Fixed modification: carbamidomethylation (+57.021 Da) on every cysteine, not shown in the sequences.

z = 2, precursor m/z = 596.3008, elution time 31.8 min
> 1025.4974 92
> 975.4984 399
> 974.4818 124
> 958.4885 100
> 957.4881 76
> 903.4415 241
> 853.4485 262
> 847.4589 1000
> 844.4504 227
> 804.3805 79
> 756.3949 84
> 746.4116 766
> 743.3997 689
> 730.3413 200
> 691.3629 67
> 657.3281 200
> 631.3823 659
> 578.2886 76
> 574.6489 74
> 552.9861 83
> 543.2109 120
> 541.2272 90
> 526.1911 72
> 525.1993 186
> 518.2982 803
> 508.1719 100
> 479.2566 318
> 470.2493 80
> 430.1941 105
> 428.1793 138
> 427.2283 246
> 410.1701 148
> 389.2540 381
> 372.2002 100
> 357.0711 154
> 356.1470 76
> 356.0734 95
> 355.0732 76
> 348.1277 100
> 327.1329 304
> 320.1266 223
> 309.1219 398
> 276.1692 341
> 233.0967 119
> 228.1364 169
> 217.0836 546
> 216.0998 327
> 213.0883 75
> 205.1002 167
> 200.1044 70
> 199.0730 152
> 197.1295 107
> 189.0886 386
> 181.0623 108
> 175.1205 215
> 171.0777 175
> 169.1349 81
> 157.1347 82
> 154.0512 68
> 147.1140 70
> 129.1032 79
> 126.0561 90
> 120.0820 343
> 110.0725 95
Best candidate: ESQTDIEITR 0.99
Modifications: none | Explained intensity: 48% | Source protein: T-complex protein 1 subunit gamma (CCT3, P49368) | Protein positions: 251-260 | Taxon: Homo sapiens
Identified fragments:
y1: 175.1205
a2: 189.0886
b2-H2O: 199.0730
SQ internal: 216.0998
b2: 217.0836
y2: 276.1692
b3-H2O: 327.1329
y3: 389.2540
b4-H2O: 428.1793
y8-H2O++: 479.2566
y4: 518.2982
b5-H2O: 543.2109
y5: 631.3823
y6: 746.4116
y7: 847.4589
y8-NH3: 958.4885

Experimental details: Sampled organism(s): Homo sapiens. Fragment ions were generated by HCD.